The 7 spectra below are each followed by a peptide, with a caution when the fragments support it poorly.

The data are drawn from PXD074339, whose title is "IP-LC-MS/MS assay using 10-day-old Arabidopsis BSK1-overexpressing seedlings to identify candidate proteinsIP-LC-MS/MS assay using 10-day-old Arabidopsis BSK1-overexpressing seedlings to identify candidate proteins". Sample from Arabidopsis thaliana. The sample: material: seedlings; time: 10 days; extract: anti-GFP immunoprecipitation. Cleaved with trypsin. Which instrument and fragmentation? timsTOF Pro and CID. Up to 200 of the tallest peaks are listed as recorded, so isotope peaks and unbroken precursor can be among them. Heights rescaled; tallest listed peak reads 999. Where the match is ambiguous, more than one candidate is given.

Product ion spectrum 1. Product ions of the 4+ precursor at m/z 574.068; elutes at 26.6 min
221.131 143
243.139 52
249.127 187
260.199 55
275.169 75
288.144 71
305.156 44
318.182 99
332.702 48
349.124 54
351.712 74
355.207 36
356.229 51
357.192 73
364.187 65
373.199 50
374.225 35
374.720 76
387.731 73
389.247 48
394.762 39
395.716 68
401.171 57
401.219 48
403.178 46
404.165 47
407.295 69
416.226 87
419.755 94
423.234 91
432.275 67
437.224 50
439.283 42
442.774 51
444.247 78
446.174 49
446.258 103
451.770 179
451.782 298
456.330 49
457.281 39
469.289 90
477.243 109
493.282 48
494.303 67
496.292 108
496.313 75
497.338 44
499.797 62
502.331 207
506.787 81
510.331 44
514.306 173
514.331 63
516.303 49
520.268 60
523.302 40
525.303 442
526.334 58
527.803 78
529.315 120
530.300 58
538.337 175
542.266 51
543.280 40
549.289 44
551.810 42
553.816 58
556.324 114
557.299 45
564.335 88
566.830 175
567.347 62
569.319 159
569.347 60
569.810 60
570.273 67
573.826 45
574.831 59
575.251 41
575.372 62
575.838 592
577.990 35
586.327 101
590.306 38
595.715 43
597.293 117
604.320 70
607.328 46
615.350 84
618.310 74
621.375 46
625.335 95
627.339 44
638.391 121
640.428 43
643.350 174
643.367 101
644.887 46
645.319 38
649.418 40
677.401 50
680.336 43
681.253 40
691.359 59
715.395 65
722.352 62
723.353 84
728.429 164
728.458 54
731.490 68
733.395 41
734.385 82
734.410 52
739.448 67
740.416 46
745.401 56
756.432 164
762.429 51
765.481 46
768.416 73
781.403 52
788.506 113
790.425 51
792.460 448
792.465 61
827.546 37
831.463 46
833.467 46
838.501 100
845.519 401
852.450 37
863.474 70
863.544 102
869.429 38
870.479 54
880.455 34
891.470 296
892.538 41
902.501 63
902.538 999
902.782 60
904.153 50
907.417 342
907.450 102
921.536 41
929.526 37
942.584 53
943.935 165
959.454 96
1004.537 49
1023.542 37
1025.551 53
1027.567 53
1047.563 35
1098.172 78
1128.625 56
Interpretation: none found

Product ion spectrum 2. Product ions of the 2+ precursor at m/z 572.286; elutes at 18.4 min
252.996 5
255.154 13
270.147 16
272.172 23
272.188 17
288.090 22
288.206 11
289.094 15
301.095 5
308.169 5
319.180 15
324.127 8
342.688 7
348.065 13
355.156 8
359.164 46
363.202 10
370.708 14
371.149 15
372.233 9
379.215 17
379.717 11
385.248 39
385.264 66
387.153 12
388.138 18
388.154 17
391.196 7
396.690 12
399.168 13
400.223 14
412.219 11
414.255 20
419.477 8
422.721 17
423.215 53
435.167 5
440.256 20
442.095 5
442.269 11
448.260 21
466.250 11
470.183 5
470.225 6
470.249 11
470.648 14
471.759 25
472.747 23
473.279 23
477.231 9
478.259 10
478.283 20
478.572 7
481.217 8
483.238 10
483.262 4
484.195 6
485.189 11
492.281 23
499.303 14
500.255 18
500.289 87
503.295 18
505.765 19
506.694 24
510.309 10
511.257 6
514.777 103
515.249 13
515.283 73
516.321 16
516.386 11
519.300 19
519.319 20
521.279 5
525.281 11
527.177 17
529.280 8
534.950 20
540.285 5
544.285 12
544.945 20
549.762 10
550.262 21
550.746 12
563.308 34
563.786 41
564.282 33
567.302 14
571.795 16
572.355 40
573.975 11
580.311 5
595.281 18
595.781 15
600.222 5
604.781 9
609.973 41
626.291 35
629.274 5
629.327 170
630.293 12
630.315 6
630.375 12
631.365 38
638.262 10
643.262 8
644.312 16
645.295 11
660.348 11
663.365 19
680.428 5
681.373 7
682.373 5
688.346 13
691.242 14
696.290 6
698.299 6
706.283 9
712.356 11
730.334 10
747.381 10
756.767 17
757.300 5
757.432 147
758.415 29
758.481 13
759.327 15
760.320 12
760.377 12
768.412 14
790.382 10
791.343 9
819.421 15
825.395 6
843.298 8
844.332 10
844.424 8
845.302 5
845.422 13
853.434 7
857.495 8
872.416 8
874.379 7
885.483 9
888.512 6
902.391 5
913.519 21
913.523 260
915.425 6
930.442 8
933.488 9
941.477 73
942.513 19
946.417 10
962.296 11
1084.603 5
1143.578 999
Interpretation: DN(deam)GVKEDIPR [0.99]
Modifications: deamidation on N2; Molecular formula: C47H78N14O19; Calculated mass: 1142.5568 Da
Annotated peaks:
272.172 → y2+
288.090 → b3+
370.708 → y6-NH3++
371.149 → b7-H2O++
379.215 → y6++
379.717 → y6++ 13C
385.264 → y3+
387.153 → b4+
448.260 → y8-H2O++
483.262 → y4-NH3+
500.289 → y4+
505.765 → y9-H2O++
514.777 → y9++
515.249 → b5+
515.283 → y9++ 13C
563.786 → parent-NH3++
626.291 → b6-H2O+
629.327 → y5+
757.432 → y6+
759.327 → b7+
872.416 → b8+
913.519 → y8+
1143.578 → parent+

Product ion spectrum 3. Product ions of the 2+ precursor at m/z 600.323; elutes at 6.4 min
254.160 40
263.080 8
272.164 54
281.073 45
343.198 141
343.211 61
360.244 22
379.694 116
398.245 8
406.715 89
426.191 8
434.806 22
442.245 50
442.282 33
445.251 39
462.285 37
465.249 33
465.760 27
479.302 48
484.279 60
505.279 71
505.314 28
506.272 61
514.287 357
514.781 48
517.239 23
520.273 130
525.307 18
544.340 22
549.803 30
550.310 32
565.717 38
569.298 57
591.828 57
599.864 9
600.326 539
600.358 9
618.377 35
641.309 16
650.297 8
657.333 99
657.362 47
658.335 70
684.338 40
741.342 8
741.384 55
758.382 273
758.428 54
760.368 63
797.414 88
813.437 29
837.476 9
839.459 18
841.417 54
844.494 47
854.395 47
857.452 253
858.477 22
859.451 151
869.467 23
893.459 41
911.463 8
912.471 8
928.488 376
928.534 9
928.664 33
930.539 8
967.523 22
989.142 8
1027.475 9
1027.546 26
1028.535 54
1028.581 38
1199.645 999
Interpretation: TAVAVTHC(cam)K(cam)R [0.75]
Annotated peaks:
272.164 → b3+
343.198 → b4+
343.211 → y2-NH3+
360.244 → y2+
379.694 → y5++
505.279 → y8-H2O++
514.287 → y8++
520.273 → y3+
525.307 → b6-H2O+
549.803 → y9++
550.310 → y9++ 13C
600.326 → parent++
657.333 → y4+
658.335 → y4+ 13C
758.382 → y5+
857.452 → y6+
911.463 → y7-NH3+
912.471 → y7-NH3+ 13C
928.488 → y7+
1199.645 → parent+

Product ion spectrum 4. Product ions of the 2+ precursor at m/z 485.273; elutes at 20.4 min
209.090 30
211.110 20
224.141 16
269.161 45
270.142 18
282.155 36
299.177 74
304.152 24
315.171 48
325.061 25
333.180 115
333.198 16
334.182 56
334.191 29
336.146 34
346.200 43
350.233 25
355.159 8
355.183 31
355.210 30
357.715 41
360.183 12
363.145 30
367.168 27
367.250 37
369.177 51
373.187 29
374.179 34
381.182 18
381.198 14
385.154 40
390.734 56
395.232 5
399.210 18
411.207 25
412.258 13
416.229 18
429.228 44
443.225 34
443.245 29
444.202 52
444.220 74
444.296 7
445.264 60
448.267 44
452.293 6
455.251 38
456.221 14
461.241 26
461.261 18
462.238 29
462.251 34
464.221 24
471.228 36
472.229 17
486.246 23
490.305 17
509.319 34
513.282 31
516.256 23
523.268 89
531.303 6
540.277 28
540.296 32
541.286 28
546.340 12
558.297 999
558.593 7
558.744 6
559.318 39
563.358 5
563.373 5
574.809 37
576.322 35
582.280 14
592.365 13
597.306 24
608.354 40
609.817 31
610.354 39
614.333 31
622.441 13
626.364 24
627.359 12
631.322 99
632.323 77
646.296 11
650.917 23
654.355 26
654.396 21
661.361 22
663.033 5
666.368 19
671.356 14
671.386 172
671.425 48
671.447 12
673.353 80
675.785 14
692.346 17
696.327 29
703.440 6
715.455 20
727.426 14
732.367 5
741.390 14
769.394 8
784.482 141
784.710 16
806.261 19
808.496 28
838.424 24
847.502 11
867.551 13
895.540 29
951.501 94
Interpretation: GQLLPQE(cam)K [0.40] / GQLLPQEK(cam) [0.10]
These differ only in where the modification sits.
Annotated peaks (top candidate):
299.177 → b3+
315.171 → y2-H2O+
333.180 → y2+
334.182 → y2+ 13C
395.232 → b4-NH3+
412.258 → b4+
443.225 → y3-H2O+
444.220 → y3-NH3+
452.293 → QLLP internal
461.241 → y3+
509.319 → b5+
540.277 → y4-H2O+
558.297 → y4+
654.355 → y5-NH3+
671.386 → y5+
784.482 → y6+

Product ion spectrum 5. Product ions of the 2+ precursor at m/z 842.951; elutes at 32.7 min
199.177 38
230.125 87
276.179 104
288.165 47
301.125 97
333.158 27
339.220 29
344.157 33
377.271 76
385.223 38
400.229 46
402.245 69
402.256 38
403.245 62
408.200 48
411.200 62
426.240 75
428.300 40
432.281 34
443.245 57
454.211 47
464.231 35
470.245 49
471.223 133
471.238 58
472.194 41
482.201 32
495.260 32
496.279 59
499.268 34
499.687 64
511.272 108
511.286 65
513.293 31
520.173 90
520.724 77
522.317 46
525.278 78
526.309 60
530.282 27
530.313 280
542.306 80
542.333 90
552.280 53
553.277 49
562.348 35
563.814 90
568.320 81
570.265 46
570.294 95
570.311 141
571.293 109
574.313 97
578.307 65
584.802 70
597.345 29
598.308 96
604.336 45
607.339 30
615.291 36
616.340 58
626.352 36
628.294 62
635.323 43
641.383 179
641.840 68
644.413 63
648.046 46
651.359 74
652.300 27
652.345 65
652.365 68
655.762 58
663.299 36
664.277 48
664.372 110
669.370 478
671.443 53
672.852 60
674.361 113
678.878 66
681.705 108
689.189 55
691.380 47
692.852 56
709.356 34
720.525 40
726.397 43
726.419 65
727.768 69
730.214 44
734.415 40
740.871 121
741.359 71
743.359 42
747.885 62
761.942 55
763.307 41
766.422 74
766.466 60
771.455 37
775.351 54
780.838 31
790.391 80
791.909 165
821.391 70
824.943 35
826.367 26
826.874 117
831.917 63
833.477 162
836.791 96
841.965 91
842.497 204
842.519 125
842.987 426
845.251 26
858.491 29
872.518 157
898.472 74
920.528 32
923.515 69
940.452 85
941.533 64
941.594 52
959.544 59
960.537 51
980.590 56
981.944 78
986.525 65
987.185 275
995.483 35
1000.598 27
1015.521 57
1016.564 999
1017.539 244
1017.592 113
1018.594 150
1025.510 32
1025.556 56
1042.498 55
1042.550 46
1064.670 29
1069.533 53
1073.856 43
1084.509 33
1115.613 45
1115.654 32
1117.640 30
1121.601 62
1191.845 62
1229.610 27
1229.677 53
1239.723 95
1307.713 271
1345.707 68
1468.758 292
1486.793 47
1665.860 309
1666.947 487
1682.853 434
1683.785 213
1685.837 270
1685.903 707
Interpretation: VVAADNVGSTQLQNIR [0.99]
Modifications: none; Molecular formula: C70H121N23O25; Calculated mass: 1683.8904 Da
Annotated peaks:
385.223 → y3-NH3+
402.245 → y3+
513.293 → y4-NH3+
530.313 → y4+
552.280 → b6-H2O+
570.294 → b6+
651.359 → b7-H2O+
652.345 → b7-NH3+
669.370 → b7+
672.852 → y12++
709.356 → b8-NH3+
726.397 → b8+
771.455 → y6+
872.518 → y7+
941.533 → y8-H2O+
959.544 → y8+
1016.564 → y9+
1025.510 → b11-NH3+
1042.550 → b11+
1115.613 → y10+
1229.677 → y11+
1468.758 → y14-H2O+
1486.793 → y14+

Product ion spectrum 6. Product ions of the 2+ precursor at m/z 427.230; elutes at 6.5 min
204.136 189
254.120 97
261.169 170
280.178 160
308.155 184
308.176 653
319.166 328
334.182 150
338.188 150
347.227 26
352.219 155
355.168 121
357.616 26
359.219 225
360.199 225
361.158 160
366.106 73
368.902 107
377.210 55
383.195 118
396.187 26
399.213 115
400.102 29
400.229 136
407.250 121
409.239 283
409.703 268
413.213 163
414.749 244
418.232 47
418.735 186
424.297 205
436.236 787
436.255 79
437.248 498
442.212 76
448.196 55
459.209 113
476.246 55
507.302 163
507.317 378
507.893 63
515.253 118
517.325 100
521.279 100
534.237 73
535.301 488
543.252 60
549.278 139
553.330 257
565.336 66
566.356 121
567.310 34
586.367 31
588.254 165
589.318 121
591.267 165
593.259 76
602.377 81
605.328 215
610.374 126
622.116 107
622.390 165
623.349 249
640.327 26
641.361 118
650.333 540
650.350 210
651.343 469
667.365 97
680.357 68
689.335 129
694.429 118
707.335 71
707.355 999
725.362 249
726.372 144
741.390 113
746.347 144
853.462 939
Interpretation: no confident match

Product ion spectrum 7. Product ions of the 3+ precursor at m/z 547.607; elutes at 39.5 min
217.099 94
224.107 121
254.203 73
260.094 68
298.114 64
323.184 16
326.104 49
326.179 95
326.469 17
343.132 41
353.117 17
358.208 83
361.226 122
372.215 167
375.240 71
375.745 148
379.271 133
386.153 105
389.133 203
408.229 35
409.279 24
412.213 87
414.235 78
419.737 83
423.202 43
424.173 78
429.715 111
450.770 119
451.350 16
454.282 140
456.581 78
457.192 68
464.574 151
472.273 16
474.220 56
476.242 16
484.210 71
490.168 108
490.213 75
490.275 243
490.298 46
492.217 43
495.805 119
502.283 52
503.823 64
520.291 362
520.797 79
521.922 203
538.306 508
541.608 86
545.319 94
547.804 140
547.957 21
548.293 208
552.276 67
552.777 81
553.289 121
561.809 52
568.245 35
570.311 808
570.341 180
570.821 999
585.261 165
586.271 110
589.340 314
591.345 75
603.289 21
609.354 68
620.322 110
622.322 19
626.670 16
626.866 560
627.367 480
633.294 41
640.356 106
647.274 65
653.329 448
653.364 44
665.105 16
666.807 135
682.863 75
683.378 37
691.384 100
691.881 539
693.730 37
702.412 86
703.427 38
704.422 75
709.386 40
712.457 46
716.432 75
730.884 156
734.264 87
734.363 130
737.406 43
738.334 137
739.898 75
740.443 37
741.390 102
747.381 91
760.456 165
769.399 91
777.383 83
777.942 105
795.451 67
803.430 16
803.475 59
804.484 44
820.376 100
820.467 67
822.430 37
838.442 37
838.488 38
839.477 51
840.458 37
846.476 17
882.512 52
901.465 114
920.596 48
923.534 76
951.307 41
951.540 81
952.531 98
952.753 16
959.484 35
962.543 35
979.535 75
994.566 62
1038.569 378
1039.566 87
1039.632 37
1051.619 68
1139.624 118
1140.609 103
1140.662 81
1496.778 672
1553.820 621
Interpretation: SGDELTSLK(cam)DYVTR [0.75]
Annotated peaks:
260.094 → b3+
358.208 → y3-NH3+
375.240 → y3+
389.133 → b4+
419.737 → y6++
484.210 → b5-H2O+
520.291 → y4-H2O+
538.306 → y4+
541.608 → parent-H2O+++
552.276 → b10++
552.777 → b10++ 13C
561.809 → y9-NH3++
570.311 → y9++
585.261 → b6-H2O+
626.866 → y10++
627.367 → y10++ 13C
653.329 → y5+
682.863 → y11-NH3++
691.384 → y11++
739.898 → y12-H2O++
838.442 → y6+
951.540 → y7+
1038.569 → y8+
1039.566 → y8+ 13C
1139.624 → y9+
1496.778 → y12+
1553.820 → y13+